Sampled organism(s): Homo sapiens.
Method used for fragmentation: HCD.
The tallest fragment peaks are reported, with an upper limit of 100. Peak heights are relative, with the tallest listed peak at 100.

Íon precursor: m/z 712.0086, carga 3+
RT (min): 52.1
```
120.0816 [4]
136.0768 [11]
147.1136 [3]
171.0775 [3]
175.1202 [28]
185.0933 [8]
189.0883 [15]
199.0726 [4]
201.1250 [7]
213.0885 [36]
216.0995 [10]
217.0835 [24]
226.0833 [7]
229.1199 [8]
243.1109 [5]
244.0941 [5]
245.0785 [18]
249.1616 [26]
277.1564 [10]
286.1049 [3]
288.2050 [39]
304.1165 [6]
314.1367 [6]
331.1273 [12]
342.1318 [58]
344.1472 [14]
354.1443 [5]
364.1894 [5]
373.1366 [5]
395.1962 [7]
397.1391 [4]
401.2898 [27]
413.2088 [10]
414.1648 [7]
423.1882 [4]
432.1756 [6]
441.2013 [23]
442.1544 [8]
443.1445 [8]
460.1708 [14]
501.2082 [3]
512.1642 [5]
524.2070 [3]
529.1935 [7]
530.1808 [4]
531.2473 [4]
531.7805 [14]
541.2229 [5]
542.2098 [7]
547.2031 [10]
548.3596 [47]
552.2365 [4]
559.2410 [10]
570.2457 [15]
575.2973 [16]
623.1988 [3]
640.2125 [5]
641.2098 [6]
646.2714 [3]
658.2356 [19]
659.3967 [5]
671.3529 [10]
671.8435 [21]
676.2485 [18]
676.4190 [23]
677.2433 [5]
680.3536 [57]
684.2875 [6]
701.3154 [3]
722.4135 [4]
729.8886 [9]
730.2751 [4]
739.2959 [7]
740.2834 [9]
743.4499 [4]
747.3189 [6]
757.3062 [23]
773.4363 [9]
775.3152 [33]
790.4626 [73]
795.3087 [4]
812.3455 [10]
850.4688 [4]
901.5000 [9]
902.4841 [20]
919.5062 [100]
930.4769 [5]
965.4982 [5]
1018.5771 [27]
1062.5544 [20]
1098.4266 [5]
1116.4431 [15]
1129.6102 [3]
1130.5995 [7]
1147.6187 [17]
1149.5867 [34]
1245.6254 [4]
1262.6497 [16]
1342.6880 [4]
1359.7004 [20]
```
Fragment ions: 175.1202 -> y1 +R, 288.2050 -> y2 +L, 401.2898 -> y3 +I, 548.3596 -> y4 +F, 676.4190 -> y5 +Q, 790.4626 -> y6 +N, 919.5062 -> y7 +E, 1018.5771 -> y8 +V, 1147.6187 -> y9 +E, 1262.6497 -> y10 +D, 1359.7004 -> y11 +P, 680.3536 -> y11++, 729.8886 -> y12++ +V, 217.0835 -> b2 +SE, 304.1165 -> b3 +S, 432.1756 -> b4 +Q, 547.2031 -> b5 +D, 676.2485 -> b6 +E, 775.3152 -> b7 +V, 1116.4431 -> b10 +PDE, 659.3967 -> y5-NH3, 773.4363 -> y6-NH3, 901.5000 -> y7-H2O, 902.4841 -> y7-NH3, 1129.6102 -> y9-H2O, 1130.5995 -> y9-NH3, 1245.6254 -> y10-NH3, 671.3529 -> y11-H2O++, 671.8435 -> y11-NH3++, 199.0726 -> b2-H2O, 286.1049 -> b3-H2O, 414.1648 -> b4-H2O, 529.1935 -> b5-H2O, 530.1808 -> b5-NH3, 658.2356 -> b6-H2O, 757.3062 -> b7-H2O, 1098.4266 -> b10-H2O, 189.0883 -> a2, 747.3189 -> a7, 185.0933 -> int(PD-CO), 201.1250 -> int(EV-CO), 213.0885 -> int(PD), 216.0995 -> int(SQ), 229.1199 -> int(EV), 243.1109 -> int(NQ), 244.0941 -> int(QD), 245.0785 -> int(DE), 331.1273 -> int(SQD), 342.1318 -> int(PDE), 344.1472 -> int(DEV), 373.1366 -> int(QDE), 441.2013 -> int(DEVP), 460.1708 -> int(ESQD), 570.2457 -> int(PDEVE), 684.2875 -> int(PDEVEN), 120.0816 -> immonium F
Best match: SESQDEVPDEVENQFILR
Assignment confidence: 0.99
Close rivals: none found
Modifications: none | Protein match: Transcription initiation factor TFIID subunit 7-like (TAF7L, Q5H9L4) | Protein positions: 88-105 | Measured neutral mass: 2133.004 Da | Residues whose order the peaks leave open: S1-E2